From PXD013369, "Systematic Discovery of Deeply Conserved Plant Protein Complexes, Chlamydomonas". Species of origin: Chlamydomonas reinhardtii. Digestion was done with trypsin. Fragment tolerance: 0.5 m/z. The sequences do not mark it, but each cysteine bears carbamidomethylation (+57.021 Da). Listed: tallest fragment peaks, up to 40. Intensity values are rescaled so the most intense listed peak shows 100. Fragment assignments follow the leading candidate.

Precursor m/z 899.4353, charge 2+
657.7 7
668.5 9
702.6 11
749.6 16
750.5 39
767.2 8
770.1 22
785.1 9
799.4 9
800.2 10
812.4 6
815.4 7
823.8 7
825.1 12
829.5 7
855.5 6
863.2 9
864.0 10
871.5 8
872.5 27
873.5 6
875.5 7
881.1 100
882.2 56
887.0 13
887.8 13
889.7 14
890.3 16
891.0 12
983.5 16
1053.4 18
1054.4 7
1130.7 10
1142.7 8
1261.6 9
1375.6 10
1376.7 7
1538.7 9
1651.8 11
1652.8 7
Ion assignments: {"y5": 668.5, "y6 +F": 815.4, "b8": 983.5, "b9 +F": 1130.7, "b10 +M": 1261.6, "b11 +N": 1375.6, "b12 +Y": 1538.7, "b12(2+)": 770.1, "b13 +L": 1651.8, "y11-18(2+)": 702.6, "y13-18(2+)": 812.4, "b6-17": 750.5, "p-18(2+)": 890.3, "b11 isotope": 1376.7, "b13 isotope": 1652.8}
First choice: RYGLNYSEFMNYLK
Estimated confidence: 99%
Mods: none
Molecular formula: C83H120N20O23S
Precursor mass error: +0.3 ppm
Cleavages seen: 6 of 13
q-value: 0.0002
Protein: Large ribosomal subunit protein bL20c (rpl20, P26565)
Residues: 71-84
Measured neutral mass: 1796.856 Da